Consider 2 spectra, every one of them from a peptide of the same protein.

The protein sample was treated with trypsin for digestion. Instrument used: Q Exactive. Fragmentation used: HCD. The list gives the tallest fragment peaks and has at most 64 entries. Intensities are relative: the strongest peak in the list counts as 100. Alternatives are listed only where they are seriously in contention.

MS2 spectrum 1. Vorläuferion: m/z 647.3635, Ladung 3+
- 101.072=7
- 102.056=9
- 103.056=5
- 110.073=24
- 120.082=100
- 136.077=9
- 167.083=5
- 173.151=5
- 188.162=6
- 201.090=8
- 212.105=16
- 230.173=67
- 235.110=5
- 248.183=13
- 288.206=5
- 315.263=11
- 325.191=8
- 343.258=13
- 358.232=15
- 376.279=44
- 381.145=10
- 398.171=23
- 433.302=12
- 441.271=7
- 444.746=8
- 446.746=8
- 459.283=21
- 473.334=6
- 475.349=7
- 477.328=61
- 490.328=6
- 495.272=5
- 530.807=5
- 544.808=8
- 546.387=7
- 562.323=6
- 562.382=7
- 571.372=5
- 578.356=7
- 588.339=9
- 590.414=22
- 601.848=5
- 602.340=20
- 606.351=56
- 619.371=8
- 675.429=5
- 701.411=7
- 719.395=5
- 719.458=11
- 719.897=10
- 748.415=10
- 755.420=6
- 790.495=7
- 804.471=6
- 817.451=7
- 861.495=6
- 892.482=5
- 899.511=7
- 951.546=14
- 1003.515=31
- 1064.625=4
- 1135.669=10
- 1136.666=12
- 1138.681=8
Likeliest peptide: [+229.1629]-QTFPNADFAEITK[+229.1629]
Estimated confidence: 0.99
Fragment ions: 376.279 (y1) | 477.328 (y2) | 590.414 (y3) | 719.458 (y4) | 790.495 (y5) | 562.323 (y8(2+)) | 358.232 (b1) | 459.283 (b2) | 606.351 (b3) | 817.451 (b5) | 1003.515 (b7) | 441.271 (b2-H2O) | 588.339 (b3-H2O) | 578.356 (a3) | 201.090 (int. AE) | 212.105 (int. PN) | 398.171 (int. PNAD) | 101.072 (imm(Q)) | 102.056 (imm(E)) | 120.082 (imm(F)) | 230.173 (intact tag)

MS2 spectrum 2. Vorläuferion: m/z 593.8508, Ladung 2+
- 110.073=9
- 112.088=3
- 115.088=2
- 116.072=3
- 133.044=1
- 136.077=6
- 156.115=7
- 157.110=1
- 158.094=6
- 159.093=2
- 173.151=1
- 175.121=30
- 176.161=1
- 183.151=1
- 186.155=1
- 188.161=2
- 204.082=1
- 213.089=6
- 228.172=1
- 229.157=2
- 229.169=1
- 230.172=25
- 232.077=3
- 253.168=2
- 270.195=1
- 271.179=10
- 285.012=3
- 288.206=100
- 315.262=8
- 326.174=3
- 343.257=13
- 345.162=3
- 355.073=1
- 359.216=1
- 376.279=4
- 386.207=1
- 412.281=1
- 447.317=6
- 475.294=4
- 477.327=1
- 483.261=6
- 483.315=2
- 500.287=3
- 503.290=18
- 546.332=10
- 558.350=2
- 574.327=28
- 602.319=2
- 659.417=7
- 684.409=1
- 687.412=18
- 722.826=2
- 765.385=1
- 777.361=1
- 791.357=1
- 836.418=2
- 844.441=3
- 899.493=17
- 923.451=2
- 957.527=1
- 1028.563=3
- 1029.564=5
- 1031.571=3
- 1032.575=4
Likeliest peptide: [+229.1629]-LC[+57.0215]AIPN[+0.9840]LR
Estimated confidence: 0.99
Fragment ions: 175.121 (y1) | 288.206 (y2) | 500.287 (y4) | 684.409 (y6) | 844.441 (y7) | 343.257 (b1) | 503.290 (b2) | 574.327 (b3) | 687.412 (b4) | 899.493 (b6) | 157.110 (y1-H2O) | 158.094 (y1-NH3) | 270.195 (y2-H2O) | 271.179 (y2-NH3) | 386.207 (y3-NH3) | 483.261 (y4-NH3) | 315.262 (a1) | 475.294 (a2) | 546.332 (a3) | 659.417 (a4) | 204.082 (int. C[+57.0215]A-CO) | 213.089 (int. PN[+0.9840]) | 232.077 (int. C[+57.0215]A) | 326.174 (int. IPN[+0.9840]) | 345.162 (int. C[+57.0215]AI) | 112.088 (imm(R-NH3)) | 133.044 (imm(C(cam))) | 230.172 (intact tag)

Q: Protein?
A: Albumin (Alb, P07724, Mus musculus).

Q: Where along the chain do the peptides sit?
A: LCAIPNLR (98-105), QTFPNADFAEITK (245-257).

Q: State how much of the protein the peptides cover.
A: That is 21 of 608 residues, so 3%.